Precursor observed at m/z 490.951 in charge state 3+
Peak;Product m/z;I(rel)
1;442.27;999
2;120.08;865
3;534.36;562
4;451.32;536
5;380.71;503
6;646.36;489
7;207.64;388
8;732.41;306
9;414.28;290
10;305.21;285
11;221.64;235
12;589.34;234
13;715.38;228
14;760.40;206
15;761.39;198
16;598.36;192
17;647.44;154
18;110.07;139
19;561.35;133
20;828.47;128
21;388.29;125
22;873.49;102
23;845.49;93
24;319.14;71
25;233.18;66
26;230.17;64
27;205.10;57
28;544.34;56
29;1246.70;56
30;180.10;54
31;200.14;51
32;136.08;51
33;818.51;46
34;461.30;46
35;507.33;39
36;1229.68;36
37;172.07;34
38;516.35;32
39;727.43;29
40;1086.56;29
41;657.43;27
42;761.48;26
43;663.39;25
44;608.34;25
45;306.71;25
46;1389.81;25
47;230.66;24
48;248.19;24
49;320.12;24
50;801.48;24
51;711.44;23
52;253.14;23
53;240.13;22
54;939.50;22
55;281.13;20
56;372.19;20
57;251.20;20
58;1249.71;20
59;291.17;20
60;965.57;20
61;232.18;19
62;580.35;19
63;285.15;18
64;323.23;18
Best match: (tmtpro)-HFGNLM(ox)K(tmtpro)
Confidence in the match: 99%
Other possibilities: n/a
Mods: a TMTpro tag on the N-terminus, oxidation on M6 and a TMTpro tag on K7
Molecular formula: C54[13C]14H109N13[15N]4O16S
Theoretical neutral mass: 1469.8310 Da
Bonds covered: 6 of 6
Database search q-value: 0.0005
From protein: Cytochrome b-c1 complex subunit 8 (LOC103061502, A0A9F2NQI5)
Taxon: Python bivittatus
Ion assignments:
imm. H	110.07
imm. F	120.08
int. GN	172.07
int. FG	205.10
b1^2	221.64
int. GNL	285.15
y2-NH3^2	291.17
whole tag	305.21
int. FGN	319.14
b4-NH3^2	372.19
b4^2	380.71
a1	414.28
b1	442.27
y1	451.32
y2-CH4SO	534.36
a2	561.35
y2-H2O	580.35
b2	589.34
y2	598.36
b3	646.36
y3-CH4SO	647.44
y3	711.44
a4	732.41
b4	760.40
y4-CH4SO	761.48
y5-CH4SO	818.51
a5	845.49
b5	873.49
y6-CH4SO	965.57

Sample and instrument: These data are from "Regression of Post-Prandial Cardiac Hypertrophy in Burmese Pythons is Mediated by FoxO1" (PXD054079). Sample species: Python bivittatus. Proteolysis: trypsin. Run on Q Exactive HF-X. Charge deconvolution was applied to those fragments whose charge was readable.